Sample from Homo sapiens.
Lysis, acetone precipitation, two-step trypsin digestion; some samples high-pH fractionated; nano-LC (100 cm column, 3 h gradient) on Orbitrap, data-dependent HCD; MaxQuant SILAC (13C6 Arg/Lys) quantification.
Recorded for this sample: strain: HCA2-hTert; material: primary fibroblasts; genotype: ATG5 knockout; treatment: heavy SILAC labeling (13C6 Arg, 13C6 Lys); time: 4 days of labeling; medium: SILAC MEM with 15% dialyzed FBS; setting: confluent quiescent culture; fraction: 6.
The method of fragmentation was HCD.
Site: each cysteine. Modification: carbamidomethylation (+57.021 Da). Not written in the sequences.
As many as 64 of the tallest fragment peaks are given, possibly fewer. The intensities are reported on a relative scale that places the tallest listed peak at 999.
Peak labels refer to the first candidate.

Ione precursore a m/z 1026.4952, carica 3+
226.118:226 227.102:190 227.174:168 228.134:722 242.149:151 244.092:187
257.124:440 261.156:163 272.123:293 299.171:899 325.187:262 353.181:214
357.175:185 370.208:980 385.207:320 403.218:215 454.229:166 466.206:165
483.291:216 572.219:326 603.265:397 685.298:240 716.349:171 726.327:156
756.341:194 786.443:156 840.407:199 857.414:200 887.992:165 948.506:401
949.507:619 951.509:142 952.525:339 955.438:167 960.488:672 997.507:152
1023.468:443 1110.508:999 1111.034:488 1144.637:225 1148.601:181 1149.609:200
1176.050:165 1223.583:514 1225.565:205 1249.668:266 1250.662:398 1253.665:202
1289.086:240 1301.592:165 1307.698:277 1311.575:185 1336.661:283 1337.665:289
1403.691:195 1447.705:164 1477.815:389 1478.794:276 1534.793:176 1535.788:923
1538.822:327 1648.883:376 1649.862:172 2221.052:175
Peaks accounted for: y3 +YFH (466.206); y4 +H (603.265); y5 +I (716.349); y8 +GSY (1023.468); y9 +S (1110.508); y10 +L (1223.583); y11 +L (1336.661); y20++ (1176.050); b2 +IN (228.134); b3 +A (299.171); b4 +A (370.208); b5 +I (483.291); b8 +QDM (857.414); y12-NH3 (1447.705); y22-NH3++ (1289.086); b4-NH3 (353.181); int NAA (257.124); int IQD (357.175); int PESEE (572.219); int PESEEI (685.298); y11 iso1 (1337.665)
Rank 1: INAAIQDMPESEEIAQLLSGSYIHYFH isolated at M+1
Probability correct: 85%
Molecular formula: C138H206N34O44S; Calculated monoisotopic mass: 3075.4648 Da; Order not shown by the fragments: I1-N2, Q6-D7, P9-Q16, G20-Y22, Y25-H27